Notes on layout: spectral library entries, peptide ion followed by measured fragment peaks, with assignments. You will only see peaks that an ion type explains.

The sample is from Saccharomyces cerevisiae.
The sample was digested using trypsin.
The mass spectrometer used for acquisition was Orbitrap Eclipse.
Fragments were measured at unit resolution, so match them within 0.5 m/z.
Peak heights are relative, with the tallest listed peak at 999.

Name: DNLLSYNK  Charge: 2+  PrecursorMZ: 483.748
BEGIN PEAKS
212.15 : 68 "b2-H2O"
230.11 : 383 "b2"
261.15 : 61 "y2"
315.10 : 83 "a3"
343.15 : 499 "b3"
424.23 : 166 "y3"
456.20 : 485 "b4"
474.65 : 283 "prec-H2O++"
511.30 : 964 "y4"
512.25 : 224 "y4 13C"
525.22 : 164 "b5-H2O"
543.22 : 119 "b5"
624.30 : 999 "y5"
625.27 : 359 "y5 13C"
737.37 : 446 "y6"
738.36 : 193 "y6 13C"
820.29 : 53 "b7"
END PEAKS
P(correct): 0.99

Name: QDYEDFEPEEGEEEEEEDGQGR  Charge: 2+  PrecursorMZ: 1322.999
BEGIN PEAKS
417.15 : 67 "y4"
532.06 : 42 "y5"
633.00 : 76 "b5-H2O"
634.09 : 140 "b5-NH3"
651.08 : 41 "b5"
661.09 : 36 "y6"
781.11 : 88 "b6-NH3"
790.24 : 72 "y7"
791.19 : 28 "y7 13C"
859.79 : 46 "y15++"
909.17 : 129 "b7-H2O"
919.32 : 107 "y8"
920.32 : 32 "y8 13C"
927.27 : 188 "b7"
928.34 : 75 "b7 13C"
997.70 : 28 "y17++"
1048.35 : 88 "y9"
1049.23 : 57 "y9 13C"
1177.29 : 114 "y10"
1178.37 : 46 "y10 13C"
1201.86 : 96 "y20++"
1264.33 : 55 "b10-H2O"
1363.38 : 254 "y12"
1468.57 : 29 "b12"
1492.47 : 116 "y13"
1493.54 : 42 "y13 13C"
1700.54 : 89 "y15-H2O"
1718.46 : 999 "y15"
1719.49 : 967 "y15 13C"
1847.50 : 173 "y16"
1848.46 : 77 "y16 13C"
END PEAKS
P(correct): 0.99